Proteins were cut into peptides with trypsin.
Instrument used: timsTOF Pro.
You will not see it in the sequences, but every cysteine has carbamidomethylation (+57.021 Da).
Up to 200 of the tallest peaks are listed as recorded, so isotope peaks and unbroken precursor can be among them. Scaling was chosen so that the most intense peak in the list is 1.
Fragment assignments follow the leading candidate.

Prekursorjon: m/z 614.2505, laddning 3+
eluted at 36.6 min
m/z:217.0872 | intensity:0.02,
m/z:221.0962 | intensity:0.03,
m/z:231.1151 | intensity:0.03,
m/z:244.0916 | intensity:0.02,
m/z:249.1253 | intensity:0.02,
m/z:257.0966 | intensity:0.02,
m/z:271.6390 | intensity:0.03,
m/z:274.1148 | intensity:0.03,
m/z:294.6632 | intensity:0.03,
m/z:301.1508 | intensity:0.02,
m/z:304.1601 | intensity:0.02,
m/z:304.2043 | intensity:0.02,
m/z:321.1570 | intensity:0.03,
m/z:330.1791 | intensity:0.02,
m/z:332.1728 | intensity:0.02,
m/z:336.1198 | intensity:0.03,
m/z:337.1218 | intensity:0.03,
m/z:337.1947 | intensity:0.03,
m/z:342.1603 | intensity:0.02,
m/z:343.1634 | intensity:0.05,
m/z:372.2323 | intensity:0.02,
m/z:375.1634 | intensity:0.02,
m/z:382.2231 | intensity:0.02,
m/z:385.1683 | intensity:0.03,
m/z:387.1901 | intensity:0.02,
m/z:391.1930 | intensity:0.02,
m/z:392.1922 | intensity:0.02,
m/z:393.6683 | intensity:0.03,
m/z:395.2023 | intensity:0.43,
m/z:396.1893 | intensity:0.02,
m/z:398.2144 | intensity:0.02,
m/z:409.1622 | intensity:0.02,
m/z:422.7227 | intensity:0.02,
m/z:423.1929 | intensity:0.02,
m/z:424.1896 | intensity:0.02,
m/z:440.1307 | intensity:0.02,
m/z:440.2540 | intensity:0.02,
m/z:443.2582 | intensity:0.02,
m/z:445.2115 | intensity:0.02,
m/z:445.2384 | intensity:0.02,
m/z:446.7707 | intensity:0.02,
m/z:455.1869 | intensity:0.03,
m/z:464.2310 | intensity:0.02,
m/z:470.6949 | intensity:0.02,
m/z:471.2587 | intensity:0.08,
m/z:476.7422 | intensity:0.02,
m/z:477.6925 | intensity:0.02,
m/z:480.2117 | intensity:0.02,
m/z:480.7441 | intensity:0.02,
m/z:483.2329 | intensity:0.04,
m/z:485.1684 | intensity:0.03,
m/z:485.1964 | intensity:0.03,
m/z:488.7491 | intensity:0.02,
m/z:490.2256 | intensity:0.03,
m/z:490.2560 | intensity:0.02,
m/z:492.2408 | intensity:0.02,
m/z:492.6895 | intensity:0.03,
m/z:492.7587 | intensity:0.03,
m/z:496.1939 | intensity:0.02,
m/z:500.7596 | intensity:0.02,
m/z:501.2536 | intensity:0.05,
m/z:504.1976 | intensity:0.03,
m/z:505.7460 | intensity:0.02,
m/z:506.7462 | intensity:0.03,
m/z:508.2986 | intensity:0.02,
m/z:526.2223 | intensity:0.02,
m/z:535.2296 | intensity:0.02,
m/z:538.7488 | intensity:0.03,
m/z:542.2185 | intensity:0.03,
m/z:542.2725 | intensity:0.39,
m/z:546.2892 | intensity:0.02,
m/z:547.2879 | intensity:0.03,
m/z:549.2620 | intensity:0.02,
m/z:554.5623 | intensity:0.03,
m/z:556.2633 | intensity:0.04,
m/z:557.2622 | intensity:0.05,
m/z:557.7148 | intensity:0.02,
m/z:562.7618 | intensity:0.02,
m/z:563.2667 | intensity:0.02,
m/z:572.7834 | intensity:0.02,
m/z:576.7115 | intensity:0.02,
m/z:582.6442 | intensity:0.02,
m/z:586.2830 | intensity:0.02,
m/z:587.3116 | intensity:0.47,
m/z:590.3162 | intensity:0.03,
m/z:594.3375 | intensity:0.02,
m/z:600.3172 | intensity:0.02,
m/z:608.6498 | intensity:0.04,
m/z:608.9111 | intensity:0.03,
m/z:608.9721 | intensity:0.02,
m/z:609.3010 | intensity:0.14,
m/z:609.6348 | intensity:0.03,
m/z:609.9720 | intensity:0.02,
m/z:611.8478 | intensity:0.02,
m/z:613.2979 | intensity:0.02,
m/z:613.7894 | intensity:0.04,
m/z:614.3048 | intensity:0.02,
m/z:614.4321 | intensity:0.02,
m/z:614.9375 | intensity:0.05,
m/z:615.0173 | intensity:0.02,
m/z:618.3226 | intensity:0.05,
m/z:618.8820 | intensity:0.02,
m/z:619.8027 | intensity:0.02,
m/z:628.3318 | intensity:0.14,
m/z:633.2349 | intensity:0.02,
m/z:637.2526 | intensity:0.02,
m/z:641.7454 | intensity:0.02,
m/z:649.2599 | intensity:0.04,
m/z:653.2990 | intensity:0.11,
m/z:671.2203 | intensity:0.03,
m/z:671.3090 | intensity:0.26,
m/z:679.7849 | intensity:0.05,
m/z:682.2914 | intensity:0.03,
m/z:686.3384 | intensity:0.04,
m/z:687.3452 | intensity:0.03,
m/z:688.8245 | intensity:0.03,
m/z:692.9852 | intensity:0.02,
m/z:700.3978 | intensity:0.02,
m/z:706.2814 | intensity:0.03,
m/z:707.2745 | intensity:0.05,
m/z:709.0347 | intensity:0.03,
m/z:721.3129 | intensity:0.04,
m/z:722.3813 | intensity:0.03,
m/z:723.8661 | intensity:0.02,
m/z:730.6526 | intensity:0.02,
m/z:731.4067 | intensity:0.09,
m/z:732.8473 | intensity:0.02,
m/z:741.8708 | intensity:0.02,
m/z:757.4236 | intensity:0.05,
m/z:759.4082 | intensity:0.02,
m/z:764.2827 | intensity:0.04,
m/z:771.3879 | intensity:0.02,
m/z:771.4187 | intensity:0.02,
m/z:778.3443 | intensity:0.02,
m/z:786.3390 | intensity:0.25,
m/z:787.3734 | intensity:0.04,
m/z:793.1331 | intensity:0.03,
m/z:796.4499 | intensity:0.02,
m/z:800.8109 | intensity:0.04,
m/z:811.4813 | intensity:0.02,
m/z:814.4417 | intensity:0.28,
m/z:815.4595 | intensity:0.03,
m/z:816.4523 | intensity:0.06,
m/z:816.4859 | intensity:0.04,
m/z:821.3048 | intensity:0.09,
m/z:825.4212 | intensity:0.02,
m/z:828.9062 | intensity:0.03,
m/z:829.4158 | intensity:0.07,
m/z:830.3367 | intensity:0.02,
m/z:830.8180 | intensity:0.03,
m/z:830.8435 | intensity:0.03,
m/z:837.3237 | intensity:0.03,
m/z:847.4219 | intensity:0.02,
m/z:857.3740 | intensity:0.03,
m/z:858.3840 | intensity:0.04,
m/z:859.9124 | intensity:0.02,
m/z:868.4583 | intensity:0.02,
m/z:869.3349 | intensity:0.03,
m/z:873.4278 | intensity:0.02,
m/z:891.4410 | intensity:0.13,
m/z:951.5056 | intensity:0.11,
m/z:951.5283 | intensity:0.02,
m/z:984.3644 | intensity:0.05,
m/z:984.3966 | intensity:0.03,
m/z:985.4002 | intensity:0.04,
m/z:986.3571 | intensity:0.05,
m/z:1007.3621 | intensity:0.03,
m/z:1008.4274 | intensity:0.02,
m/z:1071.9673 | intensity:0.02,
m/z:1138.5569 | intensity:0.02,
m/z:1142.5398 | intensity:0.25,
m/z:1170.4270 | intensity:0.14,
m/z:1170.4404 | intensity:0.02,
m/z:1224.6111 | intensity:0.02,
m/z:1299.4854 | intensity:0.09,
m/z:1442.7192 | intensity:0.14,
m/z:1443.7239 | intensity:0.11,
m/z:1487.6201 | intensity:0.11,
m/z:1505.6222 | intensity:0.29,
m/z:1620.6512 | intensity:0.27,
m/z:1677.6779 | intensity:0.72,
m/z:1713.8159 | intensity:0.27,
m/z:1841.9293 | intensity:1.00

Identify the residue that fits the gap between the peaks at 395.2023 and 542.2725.
The observed gap, 147.0702, agrees with the residue mass of phenylalanine (F), 147.0684.

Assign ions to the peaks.
221.0962 b2; 271.6390 y4^2; 321.1570 y2-NH3; 336.1198 b3; 385.1683 y6-NH3^2; 393.6683 y6^2; 395.2023 y3; 477.6925 y8-H2O^2; 492.6895 b8^2; 542.2725 y4; 576.7115 b10-H2O^2; 653.2990 y5-H2O; 671.3090 y5; 679.7849 y11^2; 786.3390 y6; 830.3367 y14-H2O^2; 830.8180 y14-NH3^2; 830.8435 y14-H2O^2 isotope; 857.3740 y7; 869.3349 b7; 984.3644 b8; 1170.4270 b10; 1299.4854 b11; 1487.6201 y12-H2O; 1505.6222 y12; 1620.6512 y13; 1677.6779 y14

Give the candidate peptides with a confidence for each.
YGDFRDDDADEFGYR
Certainty: 0.99